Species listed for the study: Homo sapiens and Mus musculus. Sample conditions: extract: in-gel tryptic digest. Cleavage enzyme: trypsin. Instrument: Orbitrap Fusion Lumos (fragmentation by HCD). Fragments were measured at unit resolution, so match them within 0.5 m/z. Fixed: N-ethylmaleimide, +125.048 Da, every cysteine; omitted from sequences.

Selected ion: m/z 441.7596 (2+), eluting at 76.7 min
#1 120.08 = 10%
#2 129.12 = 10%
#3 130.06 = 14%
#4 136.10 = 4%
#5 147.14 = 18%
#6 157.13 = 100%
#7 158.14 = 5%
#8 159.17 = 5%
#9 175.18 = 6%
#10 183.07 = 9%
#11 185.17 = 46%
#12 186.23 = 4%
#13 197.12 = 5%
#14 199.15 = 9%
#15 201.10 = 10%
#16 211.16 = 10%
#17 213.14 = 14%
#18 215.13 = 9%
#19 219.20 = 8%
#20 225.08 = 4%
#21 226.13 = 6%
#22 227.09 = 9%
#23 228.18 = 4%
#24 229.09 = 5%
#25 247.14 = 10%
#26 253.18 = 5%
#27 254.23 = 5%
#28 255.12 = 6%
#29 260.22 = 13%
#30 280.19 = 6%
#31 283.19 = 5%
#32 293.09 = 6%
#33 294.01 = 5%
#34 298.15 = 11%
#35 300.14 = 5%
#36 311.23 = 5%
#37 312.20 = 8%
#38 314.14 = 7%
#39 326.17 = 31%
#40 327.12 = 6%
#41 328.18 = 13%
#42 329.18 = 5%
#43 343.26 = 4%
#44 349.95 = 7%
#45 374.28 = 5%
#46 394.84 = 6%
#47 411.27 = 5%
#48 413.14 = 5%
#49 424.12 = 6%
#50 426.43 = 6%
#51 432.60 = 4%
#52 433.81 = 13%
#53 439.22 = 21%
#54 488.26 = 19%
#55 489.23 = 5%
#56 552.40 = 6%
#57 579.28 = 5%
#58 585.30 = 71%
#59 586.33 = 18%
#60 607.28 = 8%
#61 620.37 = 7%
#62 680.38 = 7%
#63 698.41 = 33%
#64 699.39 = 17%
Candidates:
1) AILPCIK	0.45
2) AIIPCIK	0.45
Measured neutral mass: 881.505 Da
Explained peaks (first sequence): 129.12 y1-H2O+, 130.06 y1-NH3+, 147.14 y1+, 157.13 a2+, 185.17 b2+, 260.22 y2+, 280.19 b3-H2O+, 298.15 b3+, 488.26 y3+, 489.23 y3+ isotope, 585.30 y4+, 586.33 y4+ isotope, 680.38 y5-H2O+, 698.41 y5+, 699.39 y5+ isotope